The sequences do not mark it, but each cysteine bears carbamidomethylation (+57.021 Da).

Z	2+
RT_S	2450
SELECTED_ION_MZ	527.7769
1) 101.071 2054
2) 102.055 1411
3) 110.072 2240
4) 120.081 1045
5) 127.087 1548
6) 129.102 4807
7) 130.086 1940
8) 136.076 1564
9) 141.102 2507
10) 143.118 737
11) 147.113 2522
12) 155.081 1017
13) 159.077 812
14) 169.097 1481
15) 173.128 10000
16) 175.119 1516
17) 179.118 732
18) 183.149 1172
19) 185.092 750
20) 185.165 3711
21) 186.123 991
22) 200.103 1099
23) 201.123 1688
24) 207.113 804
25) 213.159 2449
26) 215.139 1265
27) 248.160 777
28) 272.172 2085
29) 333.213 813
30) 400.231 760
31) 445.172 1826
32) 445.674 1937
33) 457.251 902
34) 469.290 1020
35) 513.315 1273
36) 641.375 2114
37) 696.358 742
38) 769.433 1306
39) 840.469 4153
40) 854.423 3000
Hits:
1. SLGTYEASVK: 90%
Modifications: none | Calculated monoisotopic mass: 1053.5342 Da | Bond coverage: 4 of 9 | Taxon: Chlorella vulgaris | Measured neutral mass: 1053.539 Da | Residues the ladder does not order: S1-L2, G3-T4, Y5-A7, S8-V9
Ions assigned:
- Imm-E, 102.055
- y1-H2O, 129.102
- y1-NH3, 130.086
- Imm-Y, 136.076
- y1, 147.113
- a2, 173.128
- b2, 201.123
- y3, 333.213
- y6, 696.358
- y8, 854.423
Likely interfering peptide: VLAQQLQPR/2 at m/z 526.81, with y1 175.119, b2 213.159, y2 272.172, y3 400.231, y4 513.315, y5 641.375, y6 769.433, y7 840.469

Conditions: Sample species: Chlorella vulgaris. Pellets bead-homogenised in TRIS/NaCl/TCEP buffer with CHAPS rinse; acetone precipitation, TCEP reduction, iodoacetamide alkylation, trypsin digestion, C18 stage-tip desalting; nano-LC reversed-phase C18 245 min gradient on Q Exactive, DDA Top10 HCD, label-free. Recorded for this sample: material: whole cells; treatment: spark discharge; extract: pellet; time: directly processed. For digestion, trypsin was used. Fragmentation was carried out by HCD, with Q Exactive as the instrument.